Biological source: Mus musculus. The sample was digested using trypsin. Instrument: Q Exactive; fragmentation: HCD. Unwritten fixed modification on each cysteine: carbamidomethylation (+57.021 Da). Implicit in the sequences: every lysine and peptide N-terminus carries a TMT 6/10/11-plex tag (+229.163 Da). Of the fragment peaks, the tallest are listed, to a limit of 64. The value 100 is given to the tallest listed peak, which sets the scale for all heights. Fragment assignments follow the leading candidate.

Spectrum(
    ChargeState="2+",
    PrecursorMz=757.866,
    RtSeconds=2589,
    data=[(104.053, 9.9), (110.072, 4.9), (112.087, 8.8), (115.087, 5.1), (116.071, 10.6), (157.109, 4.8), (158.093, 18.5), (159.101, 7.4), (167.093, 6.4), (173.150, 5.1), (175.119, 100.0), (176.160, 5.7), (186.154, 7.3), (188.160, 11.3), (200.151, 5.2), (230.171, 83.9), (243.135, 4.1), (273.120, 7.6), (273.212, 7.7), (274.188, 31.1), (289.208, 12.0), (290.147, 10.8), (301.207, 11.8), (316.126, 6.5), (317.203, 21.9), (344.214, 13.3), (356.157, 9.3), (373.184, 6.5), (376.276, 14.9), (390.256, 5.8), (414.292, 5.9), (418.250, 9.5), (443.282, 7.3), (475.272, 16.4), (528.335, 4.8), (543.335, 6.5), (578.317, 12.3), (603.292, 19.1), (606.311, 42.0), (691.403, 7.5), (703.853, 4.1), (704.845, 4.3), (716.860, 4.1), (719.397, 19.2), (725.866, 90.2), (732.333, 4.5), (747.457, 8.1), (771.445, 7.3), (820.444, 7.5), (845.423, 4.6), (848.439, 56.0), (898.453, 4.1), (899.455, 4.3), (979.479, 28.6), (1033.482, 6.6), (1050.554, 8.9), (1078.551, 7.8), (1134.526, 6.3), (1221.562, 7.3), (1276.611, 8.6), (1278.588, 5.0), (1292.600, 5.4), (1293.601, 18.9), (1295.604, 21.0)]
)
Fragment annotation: 104.053 = M immonium, 112.087 = R-NH3 immonium, 157.109 = y1-H2O, 158.093 = y1-NH3, 175.119 = y1, 230.171 = tag ion, 273.120 = y2-NH3, 289.208 = a1, 290.147 = y2, 317.203 = b1, 373.184 = y3-CH4SO, 390.256 = a2, 418.250 = b2, 475.272 = b3, 578.317 = a4, 603.292 = y5-CH4SO, 606.311 = b4, 691.403 = a5, 719.397 = b5, 725.866 = precursor-CH4SO(2+), 732.333 = y6-CH4SO, 820.444 = a6, 845.423 = y7-CH4SO, 848.439 = b6, 979.479 = b7, 1033.482 = y9-CH4SO, 1050.554 = a8, 1078.551 = b8, 1134.526 = y10-CH4SO, 1276.611 = b10-CH4SO
Matches:
* STGMIEMVM[Oxidation]DR - 98%
Elemental formula: C58[13C]4H108N15[15N]O21S3
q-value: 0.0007